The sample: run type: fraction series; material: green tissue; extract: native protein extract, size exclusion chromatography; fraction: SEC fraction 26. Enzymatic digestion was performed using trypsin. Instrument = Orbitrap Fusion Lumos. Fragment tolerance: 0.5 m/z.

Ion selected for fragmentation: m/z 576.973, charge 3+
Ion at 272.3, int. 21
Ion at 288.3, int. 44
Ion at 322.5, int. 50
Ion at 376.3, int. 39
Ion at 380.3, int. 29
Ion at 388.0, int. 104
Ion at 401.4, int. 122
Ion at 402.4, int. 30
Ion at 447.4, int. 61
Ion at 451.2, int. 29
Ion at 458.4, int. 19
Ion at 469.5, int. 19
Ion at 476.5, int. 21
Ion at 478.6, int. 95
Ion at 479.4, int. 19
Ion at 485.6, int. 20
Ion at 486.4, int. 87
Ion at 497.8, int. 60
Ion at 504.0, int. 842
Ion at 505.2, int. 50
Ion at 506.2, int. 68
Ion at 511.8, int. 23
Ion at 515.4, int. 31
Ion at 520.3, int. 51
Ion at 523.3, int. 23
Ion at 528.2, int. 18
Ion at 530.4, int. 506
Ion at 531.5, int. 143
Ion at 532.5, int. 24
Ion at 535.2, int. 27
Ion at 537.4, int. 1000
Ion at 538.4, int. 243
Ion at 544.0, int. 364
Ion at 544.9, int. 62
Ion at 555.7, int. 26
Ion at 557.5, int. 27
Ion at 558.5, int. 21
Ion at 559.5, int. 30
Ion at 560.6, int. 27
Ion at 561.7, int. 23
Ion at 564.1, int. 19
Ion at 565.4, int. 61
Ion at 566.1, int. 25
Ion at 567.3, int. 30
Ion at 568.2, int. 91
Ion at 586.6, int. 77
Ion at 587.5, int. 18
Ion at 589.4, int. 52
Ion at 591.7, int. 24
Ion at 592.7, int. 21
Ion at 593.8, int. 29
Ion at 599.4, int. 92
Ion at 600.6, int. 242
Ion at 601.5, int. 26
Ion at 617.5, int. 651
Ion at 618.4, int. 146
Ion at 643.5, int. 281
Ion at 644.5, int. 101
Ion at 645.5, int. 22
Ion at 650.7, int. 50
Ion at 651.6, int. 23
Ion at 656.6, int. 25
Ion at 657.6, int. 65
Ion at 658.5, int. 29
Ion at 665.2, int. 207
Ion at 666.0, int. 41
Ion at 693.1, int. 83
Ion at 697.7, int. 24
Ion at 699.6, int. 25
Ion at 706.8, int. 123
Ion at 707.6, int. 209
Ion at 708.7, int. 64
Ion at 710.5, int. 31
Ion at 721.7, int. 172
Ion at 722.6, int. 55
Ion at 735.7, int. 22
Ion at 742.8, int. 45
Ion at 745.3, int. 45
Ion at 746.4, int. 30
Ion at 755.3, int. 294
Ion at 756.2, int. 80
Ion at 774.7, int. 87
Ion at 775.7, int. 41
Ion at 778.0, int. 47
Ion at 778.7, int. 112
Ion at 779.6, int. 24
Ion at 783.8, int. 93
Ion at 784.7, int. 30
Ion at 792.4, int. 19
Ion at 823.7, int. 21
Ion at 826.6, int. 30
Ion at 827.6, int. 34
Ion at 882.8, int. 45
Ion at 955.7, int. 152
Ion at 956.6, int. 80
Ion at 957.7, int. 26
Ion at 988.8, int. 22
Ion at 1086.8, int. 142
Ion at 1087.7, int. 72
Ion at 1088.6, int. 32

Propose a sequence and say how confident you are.
#1 YGPPKPEGEMIELIR (99%)

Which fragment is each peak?
504.0 is y13+++, 530.4 is y4, 544.0 is b10++, 755.3 is y13++, 643.5 is y5, 600.6 is b11++, 665.2 is b12++, 721.7 is b13++, 955.7 is b9, 531.5 is y4 13C, 706.8 is y12++, 401.4 is y3, 388.0 is y6++, 644.5 is y5 13C, 478.6 is b9++, 783.8 is y14++, 774.7 is y6 or y14-H2O++, 956.6 is b9 13C, 778.0 is b14++, 288.3 is y2, 402.4 is y3 13C

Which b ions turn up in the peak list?
b9, b10, b11, b12, b13 and b14.

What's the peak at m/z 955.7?
The peak at m/z 955.7 comes from b9, that is, the first 9 residues (YGPPKPEGE), charge 1+.

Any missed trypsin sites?
The peptide contains none.

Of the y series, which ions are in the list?
y2, y3, y4, y5, y6, y12, y13 and y14.